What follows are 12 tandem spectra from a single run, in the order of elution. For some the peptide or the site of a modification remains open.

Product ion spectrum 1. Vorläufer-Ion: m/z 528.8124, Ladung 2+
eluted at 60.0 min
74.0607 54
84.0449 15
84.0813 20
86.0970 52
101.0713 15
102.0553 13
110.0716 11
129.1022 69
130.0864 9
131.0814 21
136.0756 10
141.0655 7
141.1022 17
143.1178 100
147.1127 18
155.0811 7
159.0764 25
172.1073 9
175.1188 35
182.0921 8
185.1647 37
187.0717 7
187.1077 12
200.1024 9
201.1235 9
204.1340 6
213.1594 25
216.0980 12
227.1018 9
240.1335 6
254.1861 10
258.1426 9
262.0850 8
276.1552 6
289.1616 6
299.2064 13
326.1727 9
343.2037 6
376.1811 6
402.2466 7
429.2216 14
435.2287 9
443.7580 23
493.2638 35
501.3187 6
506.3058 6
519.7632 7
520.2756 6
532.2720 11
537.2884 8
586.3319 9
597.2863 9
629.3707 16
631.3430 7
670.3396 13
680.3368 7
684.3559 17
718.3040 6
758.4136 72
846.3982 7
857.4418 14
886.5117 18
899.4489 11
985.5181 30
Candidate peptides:
1. [+57.0215]-IKEQVLNR: 0.85
Monoisotopic mass: 1055.6087 Da; Intensity explained: 38%; Cleavages seen: 7 of 7; Order not shown by the fragments: none
Fragment matches:
- 143.12: a_1
- 758.41: y_6
- 86.10: imm. L/I
- 175.12: y_1
- 443.76: y_7(2+)
- 84.08: imm. K-NH3
- 886.51: y_7
- 629.37: y_5
- 84.04: imm. E-H2O
- 101.07: imm. Q
- 299.21: b_2
- 102.06: imm. E
- 402.25: y_3
- 289.16: y_2
- 501.32: y_4

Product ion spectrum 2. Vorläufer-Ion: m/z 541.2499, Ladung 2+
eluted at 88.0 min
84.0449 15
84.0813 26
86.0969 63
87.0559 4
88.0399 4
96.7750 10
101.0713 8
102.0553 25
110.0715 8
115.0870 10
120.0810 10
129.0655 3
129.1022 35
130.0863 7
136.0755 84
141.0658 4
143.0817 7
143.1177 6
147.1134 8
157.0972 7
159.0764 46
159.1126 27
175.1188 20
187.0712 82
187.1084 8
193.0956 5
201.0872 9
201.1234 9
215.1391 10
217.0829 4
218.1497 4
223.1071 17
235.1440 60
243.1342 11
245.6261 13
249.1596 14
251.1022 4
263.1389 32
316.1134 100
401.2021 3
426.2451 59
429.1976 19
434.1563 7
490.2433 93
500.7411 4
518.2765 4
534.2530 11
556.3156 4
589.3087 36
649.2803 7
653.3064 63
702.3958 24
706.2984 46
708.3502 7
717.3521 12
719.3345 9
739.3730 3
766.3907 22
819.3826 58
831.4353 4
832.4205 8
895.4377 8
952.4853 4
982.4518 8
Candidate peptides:
1. DAELYPAM[+15.9949]R: 0.50
Fragment matches:
- 316.11: b_3
- 490.24: y_4
- 136.08: imm. Y
- 187.07: b_2
- 653.31: y_5
- 86.10: imm. L/I
- 426.25: y_4-CH4SO
- 159.08: a_2
- 589.31: y_5-CH4SO
- 102.06: imm. E
- 702.40: y_6-CH4SO
- 766.39: y_6
- 175.12: y_1
- 429.20: b_4
- 84.04: imm. E-H2O
- 245.63: y_4(2+)
- 243.13: internal EL
- 215.14: internal EL-CO
- 201.09: internal AE
- 895.44: y_7
- 831.44: y_7-CH4SO
- 88.04: a_1
- 401.20: a_4

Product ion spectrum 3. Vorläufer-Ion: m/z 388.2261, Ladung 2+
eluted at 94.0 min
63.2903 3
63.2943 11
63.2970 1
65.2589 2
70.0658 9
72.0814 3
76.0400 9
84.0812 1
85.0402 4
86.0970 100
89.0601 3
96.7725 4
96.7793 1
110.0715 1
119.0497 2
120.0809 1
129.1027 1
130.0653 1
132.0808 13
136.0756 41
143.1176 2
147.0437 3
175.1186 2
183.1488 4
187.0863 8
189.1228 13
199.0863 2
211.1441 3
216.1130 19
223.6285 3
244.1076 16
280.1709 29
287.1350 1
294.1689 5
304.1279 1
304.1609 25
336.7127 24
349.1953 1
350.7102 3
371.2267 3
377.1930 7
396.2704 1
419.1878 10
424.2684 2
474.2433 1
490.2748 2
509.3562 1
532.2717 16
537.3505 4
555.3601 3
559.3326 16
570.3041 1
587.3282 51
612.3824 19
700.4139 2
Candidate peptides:
1. YGRPLLG: 0.98
Monoisotopic mass: 774.4388 Da; Intensity explained: 56%; Cleavages seen: 6 of 6; Order not shown by the fragments: none
Fragment matches:
- 86.10: imm. L/I
- 587.33: b_5
- 136.08: imm. Y
- 612.38: y_6
- 559.33: a_5
- 189.12: y_2
- 70.07: imm. P
- 76.04: y_1
- 377.19: b_3
- 294.17: b_5(2+)
- 183.15: internal PL-CO
- 211.14: internal PL
- 350.71: b_6(2+)
- 555.36: y_5
- 700.41: b_6
- 424.27: internal GRPL
- 474.24: b_4
- 349.20: a_3
- 570.30: b_5-NH3

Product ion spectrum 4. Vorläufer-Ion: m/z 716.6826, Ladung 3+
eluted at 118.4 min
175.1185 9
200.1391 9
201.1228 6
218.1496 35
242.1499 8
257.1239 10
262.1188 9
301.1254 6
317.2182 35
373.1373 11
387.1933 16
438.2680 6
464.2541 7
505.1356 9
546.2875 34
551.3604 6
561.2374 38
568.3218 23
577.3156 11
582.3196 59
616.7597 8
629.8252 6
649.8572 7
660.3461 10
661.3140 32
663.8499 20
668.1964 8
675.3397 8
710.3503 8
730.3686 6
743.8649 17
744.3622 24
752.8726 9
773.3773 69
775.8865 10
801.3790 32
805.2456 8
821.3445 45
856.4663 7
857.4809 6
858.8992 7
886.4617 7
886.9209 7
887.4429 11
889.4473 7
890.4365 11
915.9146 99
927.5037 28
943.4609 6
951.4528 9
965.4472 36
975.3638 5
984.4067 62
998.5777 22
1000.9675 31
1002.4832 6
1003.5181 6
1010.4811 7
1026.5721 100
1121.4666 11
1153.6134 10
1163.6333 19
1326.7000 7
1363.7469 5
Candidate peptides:
1. GGFIERPVAVHYC[+57.0215]N[+0.9840]GGDVAK as its M+1 isotope: 0.90
Monoisotopic mass: 2146.0266 Da; Intensity explained: 71%; Cleavages seen: 13 of 19; Order not shown by the fragments: G1-F3, E5-R6, P7-V8, G15-D17
Fragment matches:
- 1026.57: b_10
- 915.91: b_17(2+)
- 984.41: y_9
- 582.32: b_11(2+)
- 821.34: y_8
- 561.24: y_10(2+)
- 965.45: b_18(2+)
- 218.15: y_2
- 317.22: y_3
- 546.29: y_6
- 801.38: b_14(2+)
- 661.31: y_7
- 1000.97: b_19(2+)
- 927.50: b_9
- 744.36: b_13(2+) iso1
- 998.58: a_10
- 663.85: b_12(2+)
- 1163.63: b_11
- 743.86: b_13(2+)
- 1121.47: y_10
- 660.35: b_6
- 262.12: b_3
- 200.14: y_2-H2O
- 710.35: parent-H2O(3+)
- 1326.70: b_12
- 886.92: y_16(2+)
- 856.47: b_8
- 464.25: b_9(2+)
- 201.12: y_2-NH3
- 943.46: y_17(2+)

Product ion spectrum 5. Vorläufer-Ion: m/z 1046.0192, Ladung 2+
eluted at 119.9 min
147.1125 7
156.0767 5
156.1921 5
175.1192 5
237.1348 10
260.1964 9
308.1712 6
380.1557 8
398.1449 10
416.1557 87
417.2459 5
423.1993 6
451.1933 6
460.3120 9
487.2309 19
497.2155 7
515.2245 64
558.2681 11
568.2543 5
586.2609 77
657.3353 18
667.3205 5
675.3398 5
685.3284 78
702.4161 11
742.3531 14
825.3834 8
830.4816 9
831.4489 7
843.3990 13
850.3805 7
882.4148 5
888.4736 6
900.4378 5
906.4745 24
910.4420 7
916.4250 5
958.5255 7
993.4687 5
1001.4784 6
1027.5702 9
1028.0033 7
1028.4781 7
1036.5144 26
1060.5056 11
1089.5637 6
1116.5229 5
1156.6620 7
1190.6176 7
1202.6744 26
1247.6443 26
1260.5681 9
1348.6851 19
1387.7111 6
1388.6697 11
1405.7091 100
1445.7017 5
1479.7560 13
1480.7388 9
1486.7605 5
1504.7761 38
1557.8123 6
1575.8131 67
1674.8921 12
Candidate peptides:
1. YDHVAVGTGTMQQNQSLIK as its M+1 isotope: 0.99
Monoisotopic mass: 2089.0262 Da; Intensity explained: 81%; Cleavages seen: 15 of 18; Order not shown by the fragments: Y1-D2, N14-Q15, S16-L17
Fragment matches:
- 1405.71: y_13
- 416.16: b_3
- 685.33: b_6
- 586.26: b_5
- 1575.81: y_15
- 515.22: b_4
- 1504.78: y_14
- 1036.51: parent-H2O(2+)
- 1247.64: y_11
- 906.47: y_17(2+)
- 1348.69: y_12
- 487.23: a_4
- 657.34: a_6
- 742.35: b_7
- 843.40: b_8
- 1674.89: y_16
- 1388.67: y_13-NH3
- 558.27: a_5
- 702.42: y_6
- 237.13: internal HV
- 398.14: b_3-H2O
- 1260.57: b_12
- 460.31: y_4
- 260.20: y_2
- 825.38: b_8-H2O
- 147.11: y_1
- 958.53: y_8
- 1190.62: y_10
- 497.22: b_4-H2O
- 850.38: b_16-H2O(2+)
- 308.17: internal HVA
- 1557.81: y_15-H2O
- 1089.56: y_9
- 423.20: internal DHVA
- 882.41: b_9-H2O
- 1486.76: y_14-H2O
- 568.25: b_5-H2O
- 667.32: b_6-H2O

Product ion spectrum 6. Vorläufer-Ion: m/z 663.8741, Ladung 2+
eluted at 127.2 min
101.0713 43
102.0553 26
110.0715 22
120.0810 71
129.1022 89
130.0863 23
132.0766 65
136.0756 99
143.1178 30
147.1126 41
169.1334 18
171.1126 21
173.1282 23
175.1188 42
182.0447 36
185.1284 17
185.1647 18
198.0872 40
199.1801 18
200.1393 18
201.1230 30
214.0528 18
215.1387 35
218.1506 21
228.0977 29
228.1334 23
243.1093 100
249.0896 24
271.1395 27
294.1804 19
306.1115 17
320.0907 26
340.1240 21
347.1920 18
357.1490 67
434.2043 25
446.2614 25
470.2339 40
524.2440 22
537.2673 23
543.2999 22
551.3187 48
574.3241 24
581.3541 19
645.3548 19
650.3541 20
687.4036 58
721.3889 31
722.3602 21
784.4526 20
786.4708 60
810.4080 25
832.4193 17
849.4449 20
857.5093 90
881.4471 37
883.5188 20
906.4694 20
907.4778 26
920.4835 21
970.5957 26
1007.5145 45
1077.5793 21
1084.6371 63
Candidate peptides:
1. [+57.0215]-GQNLAVLQVEAK: 0.70
Fragment matches:
- 243.11: b_2
- 857.51: y_8
- 129.10: y_1-H2O
- 357.15: b_3
- 1084.64: y_10
- 786.47: y_7
- 687.40: y_6
- 101.07: imm. Q
- 147.11: y_1
- 470.23: b_4
- 201.12: y_2-NH3
- 970.60: y_9
- 102.06: imm. E
- 446.26: y_4
- 574.32: y_5
- 130.09: y_1-NH3
- 524.24: b_5-NH3
- 340.12: b_3-NH3
- 218.15: y_2
- 200.14: y_2-H2O
- 347.19: y_3

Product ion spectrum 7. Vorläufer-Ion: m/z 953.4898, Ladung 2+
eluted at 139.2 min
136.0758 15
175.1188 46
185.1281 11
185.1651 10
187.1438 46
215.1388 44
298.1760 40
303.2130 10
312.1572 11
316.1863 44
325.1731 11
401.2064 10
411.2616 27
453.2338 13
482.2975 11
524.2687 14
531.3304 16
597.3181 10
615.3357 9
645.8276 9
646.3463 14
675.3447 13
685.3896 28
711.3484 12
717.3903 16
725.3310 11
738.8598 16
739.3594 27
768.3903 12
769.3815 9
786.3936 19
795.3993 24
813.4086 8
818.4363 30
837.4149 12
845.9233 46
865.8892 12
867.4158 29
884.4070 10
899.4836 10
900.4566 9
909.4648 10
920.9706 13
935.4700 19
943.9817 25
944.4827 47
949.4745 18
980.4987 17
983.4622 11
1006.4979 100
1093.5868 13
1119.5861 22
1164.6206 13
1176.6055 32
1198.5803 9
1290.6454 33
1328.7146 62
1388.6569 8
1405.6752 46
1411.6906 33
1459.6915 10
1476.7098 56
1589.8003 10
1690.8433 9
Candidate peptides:
1. TLTIADNGIGMTADEVKR as its M+1 isotope: 0.99
Monoisotopic mass: 1903.9673 Da; Intensity explained: 69%; Cleavages seen: 15 of 17; Order not shown by the fragments: T1-L2, E15-V16
Fragment matches:
- 1006.50: y_9
- 1476.71: y_14
- 944.48: parent-NH3(2+)
- 175.12: y_1
- 845.92: y_16(2+)
- 187.14: a_2
- 1405.68: y_13
- 316.19: b_3
- 215.14: b_2
- 298.18: b_3-H2O
- 1290.65: y_12
- 1176.61: y_11
- 818.44: y_7
- 739.36: y_14(2+) iso1
- 411.26: b_4-H2O
- 943.98: parent-H2O(2+)
- 795.40: y_15(2+)
- 1119.59: y_10
- 786.39: b_8
- 949.47: y_8
- 738.86: y_14(2+)
- 531.33: y_4
- 717.39: y_6
- 646.35: y_5
- 768.39: b_8-H2O
- 837.41: y_16-NH3(2+)
- 185.13: internal IA
- 482.30: b_5-H2O
- 899.48: b_9
- 303.21: y_2
- 597.32: b_6-H2O
- 1589.80: y_15
- 1459.69: y_14-NH3
- 645.83: y_12(2+)
- 1690.84: y_16
- 615.34: b_6
- 1388.66: y_13-NH3

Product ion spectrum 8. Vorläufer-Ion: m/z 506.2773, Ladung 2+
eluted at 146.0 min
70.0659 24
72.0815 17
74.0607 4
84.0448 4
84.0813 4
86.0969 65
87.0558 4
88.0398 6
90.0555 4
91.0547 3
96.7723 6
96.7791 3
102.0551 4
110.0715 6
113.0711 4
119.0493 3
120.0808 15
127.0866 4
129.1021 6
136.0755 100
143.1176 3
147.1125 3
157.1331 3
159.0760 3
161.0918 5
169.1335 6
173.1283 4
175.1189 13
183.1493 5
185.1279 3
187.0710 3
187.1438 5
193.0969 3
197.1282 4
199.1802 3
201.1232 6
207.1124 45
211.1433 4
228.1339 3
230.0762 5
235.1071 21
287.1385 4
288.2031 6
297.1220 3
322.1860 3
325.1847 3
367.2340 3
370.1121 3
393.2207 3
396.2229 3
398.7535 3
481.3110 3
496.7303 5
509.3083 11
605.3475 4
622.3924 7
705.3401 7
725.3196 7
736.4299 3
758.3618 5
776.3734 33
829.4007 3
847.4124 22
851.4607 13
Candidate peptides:
1. LPGVAALNDAA: 0.85
Monoisotopic mass: 1010.5397 Da; Intensity explained: 31%; Cleavages seen: 7 of 10; Order not shown by the fragments: L1-P2, G3-V4
Fragment matches:
- 86.10: imm. L/I
- 70.07: imm. P
- 72.08: imm. V
- 851.46: b_9
- 509.31: b_6
- 622.39: b_7
- 88.04: imm. D
- 161.09: y_2
- 183.15: a_2
- 211.14: b_2
- 87.06: imm. N
- 90.06: y_1
- 736.43: b_8
- 396.22: internal PGVAA
- 481.31: a_6
- 325.18: internal PGVA
- 367.23: b_4
- 228.13: internal GVA

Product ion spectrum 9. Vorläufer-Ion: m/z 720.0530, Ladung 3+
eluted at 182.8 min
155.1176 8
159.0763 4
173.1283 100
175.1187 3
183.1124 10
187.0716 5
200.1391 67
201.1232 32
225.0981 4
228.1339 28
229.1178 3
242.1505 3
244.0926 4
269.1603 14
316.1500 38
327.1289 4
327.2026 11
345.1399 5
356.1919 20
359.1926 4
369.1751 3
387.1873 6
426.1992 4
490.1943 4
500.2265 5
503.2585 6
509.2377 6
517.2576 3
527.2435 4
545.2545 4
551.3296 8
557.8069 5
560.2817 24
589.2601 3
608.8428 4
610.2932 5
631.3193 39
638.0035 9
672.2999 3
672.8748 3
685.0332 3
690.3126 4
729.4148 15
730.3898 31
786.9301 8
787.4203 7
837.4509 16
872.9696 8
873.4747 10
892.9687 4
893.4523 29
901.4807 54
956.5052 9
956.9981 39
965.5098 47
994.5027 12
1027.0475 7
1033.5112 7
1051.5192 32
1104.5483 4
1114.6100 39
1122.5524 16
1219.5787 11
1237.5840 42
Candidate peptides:
1. NIQGATDLQDFVGKLERPR as its M+1 isotope: 0.99
Monoisotopic mass: 2156.1338 Da; Intensity explained: 36%; Cleavages seen: 10 of 18; Order not shown by the fragments: N1-I2, F11-P18
Fragment matches:
- 200.14: a_2
- 901.48: y_16(2+)
- 965.51: y_17(2+)
- 957.00: y_17-NH3(2+)
- 228.13: b_2
- 356.19: b_3
- 837.45: y_14(2+)
- 729.41: y_12(2+)
- 873.47: y_15(2+) iso1
- 956.51: y_17-H2O(2+)
- 786.93: y_13(2+)
- 551.33: y_9(2+)
- 872.97: y_15(2+)
- 345.14: internal GATD
- 892.97: y_16-NH3(2+)
- 608.84: y_10(2+)
- 672.87: y_11(2+)
- 175.12: y_1

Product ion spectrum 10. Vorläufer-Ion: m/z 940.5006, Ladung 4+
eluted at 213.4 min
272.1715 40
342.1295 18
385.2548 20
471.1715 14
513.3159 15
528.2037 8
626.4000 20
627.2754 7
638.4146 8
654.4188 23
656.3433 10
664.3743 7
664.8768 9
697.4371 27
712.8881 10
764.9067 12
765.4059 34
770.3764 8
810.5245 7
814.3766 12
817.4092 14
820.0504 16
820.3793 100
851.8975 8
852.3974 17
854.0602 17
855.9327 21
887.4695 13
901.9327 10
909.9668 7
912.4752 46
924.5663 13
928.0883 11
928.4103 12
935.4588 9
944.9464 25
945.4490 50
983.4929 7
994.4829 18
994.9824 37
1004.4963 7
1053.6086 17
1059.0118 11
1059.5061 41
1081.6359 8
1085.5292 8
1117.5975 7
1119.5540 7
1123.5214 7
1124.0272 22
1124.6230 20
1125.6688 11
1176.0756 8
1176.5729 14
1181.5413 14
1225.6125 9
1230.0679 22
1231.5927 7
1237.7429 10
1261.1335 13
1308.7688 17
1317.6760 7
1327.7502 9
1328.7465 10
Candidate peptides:
1. LHANQPDAHLTLIGNDLPSNDNVALAENLALQIPR as its M+1 isotope: 0.99
Monoisotopic mass: 3756.9547 Da; Intensity explained: 34%; Cleavages seen: 16 of 34; Order not shown by the fragments: L1-L12, G14-D16, P18-N22, P34-R35
Fragment matches:
- 912.48: b_17(2+)
- 272.17: y_2
- 697.44: y_6
- 855.93: b_16(2+)
- 626.40: y_5
- 385.25: y_3
- 1308.77: y_12
- 1053.61: y_9
- 513.32: y_4
- 1176.57: b_22(2+) iso1
- 817.41: b_23(3+)
- 1261.13: b_24(2+)
- 924.57: y_8
- 712.89: b_13(2+)
- 1237.74: y_11
- 656.34: b_12(2+)
- 1225.61: b_23(2+)
- 528.20: internal PSNDN
- 1176.08: b_22(2+)
- 627.28: internal PSNDNV
- 983.49: b_28(3+)
- 810.52: y_7
- 1317.68: b_25(2+)

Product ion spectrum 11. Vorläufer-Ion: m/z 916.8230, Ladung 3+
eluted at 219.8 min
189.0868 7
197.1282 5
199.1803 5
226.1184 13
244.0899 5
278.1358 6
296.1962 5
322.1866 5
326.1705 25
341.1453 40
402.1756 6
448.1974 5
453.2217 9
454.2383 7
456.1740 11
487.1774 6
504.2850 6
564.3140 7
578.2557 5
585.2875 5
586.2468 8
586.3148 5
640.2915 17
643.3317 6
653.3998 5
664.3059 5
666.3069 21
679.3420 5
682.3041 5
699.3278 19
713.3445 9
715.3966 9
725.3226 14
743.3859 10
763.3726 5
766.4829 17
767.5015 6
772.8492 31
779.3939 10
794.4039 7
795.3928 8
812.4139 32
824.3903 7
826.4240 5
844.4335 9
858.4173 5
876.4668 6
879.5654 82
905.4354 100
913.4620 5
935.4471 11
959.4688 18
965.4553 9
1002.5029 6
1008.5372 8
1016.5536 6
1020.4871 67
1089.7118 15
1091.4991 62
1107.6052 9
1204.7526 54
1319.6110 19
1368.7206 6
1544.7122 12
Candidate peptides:
1. KPVVQTLLPLDPQDIADPEDEIFR: 0.90
Monoisotopic mass: 2747.4382 Da; Intensity explained: 51%; Cleavages seen: 11 of 23; Order not shown by the fragments: K1-T6, P9-L10, P12-Q13, D14-I15, A16-D17, P18-E19, E21-I22, F23-R24
Fragment matches:
- 905.44: y_7
- 879.57: b_8
- 1091.50: y_9
- 341.15: internal DPQ
- 326.17: internal PLD
- 666.31: internal PLDPQD
- 1319.61: y_11
- 640.29: internal PQDIAD
- 766.48: b_7
- 1089.71: b_10
- 226.12: internal PQ
- 1544.71: y_13
- 935.45: y_16(2+)
- 456.17: internal DPQD
- 453.22: y_7(2+)
- 564.31: y_4
- 296.20: internal PVV
- 679.34: y_5
- 197.13: internal PV
- 322.19: y_2
- 653.40: b_6

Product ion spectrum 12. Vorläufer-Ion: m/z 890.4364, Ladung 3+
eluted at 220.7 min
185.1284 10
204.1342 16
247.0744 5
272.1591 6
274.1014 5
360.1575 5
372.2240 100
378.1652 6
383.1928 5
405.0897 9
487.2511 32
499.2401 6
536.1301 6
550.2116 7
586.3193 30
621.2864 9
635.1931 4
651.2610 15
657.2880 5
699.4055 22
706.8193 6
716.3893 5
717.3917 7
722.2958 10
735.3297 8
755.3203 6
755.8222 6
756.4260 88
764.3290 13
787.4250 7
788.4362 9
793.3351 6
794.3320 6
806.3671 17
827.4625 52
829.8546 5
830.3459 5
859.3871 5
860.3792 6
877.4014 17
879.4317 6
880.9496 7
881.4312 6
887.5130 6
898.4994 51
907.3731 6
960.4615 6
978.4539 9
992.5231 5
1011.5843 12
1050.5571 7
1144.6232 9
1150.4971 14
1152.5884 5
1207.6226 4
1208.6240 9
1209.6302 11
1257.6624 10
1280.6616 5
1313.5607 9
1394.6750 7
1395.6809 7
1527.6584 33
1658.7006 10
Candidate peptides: unidentified

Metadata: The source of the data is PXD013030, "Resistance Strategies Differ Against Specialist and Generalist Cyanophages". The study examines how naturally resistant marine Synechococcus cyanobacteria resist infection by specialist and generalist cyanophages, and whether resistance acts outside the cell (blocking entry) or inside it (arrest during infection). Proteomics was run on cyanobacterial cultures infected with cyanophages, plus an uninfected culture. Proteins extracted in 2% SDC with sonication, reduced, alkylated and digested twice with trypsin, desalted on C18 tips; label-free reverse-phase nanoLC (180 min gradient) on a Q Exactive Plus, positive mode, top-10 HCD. The sample: organism: Synechococcus; treatment: cyanophage infection. The digestion used trypsin. Peptides were fragmented with HCD.